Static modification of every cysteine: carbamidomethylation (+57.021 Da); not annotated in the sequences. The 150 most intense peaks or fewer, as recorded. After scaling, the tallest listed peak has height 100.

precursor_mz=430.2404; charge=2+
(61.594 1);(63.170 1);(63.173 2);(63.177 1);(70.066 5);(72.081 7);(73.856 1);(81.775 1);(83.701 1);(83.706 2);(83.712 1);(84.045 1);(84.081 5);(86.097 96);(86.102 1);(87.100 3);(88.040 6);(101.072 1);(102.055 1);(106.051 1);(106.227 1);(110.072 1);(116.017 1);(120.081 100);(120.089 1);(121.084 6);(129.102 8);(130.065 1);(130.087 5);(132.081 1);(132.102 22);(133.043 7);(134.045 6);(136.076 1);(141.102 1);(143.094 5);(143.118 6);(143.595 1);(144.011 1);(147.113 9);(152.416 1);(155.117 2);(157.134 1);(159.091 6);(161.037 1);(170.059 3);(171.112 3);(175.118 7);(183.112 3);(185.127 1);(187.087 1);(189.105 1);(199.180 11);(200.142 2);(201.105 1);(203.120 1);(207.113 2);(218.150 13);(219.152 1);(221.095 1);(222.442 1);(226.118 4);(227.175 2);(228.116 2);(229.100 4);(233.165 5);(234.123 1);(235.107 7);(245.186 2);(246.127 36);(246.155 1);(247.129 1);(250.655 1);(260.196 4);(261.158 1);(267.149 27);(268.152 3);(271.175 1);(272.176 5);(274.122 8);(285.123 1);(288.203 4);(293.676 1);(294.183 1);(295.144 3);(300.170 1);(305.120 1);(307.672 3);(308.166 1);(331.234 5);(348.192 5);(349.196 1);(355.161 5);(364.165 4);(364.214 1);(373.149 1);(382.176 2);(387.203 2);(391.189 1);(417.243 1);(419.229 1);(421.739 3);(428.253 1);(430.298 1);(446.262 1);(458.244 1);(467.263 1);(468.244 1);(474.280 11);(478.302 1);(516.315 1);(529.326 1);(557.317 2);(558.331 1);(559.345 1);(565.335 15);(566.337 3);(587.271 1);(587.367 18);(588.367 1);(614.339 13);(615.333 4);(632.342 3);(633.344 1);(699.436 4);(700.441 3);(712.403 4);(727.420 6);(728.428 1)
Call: FFSFIAK
Probability correct: 99%
Next best: none in contention
Modifications: none; Elemental formula: C45H62N8O9; Precursor error: +2.6 ppm; Backbone bonds with an ion: 6 of 6; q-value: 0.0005; Protein match: PID domain-containing protein (PSYICH_LOCUS6145, A0A9P0CLB6); Neutral mass: 858.466 Da
Peaks accounted for:
Imm-K-NH3 84.081
Imm-L/I 86.097
Imm-L/I 13C 87.100
Imm-F 120.081
Imm-F 13C 121.084
y1-H2O 129.102
y1-NH3 130.087
y1 147.113
int. IA-CO 157.134
int. IA 185.127
int. FS-CO 207.113
y2 218.150
y2 13C 219.152
int. FI-CO 233.165
int. FS 235.107
int. FI 261.158
a2 267.149
a2 13C 268.152
b2 295.144
y3 331.234
y6-NH3^2 348.192
b3-H2O 364.165
b3 382.176
int. SFIA 419.229
y4 478.302
y5 565.335
y5 13C 566.337
y6 712.403

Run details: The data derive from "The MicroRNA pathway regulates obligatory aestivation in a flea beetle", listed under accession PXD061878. Source organism: Psylliodes chrysocephalus. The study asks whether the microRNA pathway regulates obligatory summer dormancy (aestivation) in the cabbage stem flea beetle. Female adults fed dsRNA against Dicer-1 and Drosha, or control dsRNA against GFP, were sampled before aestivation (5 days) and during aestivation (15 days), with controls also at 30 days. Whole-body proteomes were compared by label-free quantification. Experimental condition: material: whole body, adult females (pool of 4). The peptides come from proteins digested with trypsin. Instrument: Q Exactive; fragmentation: HCD.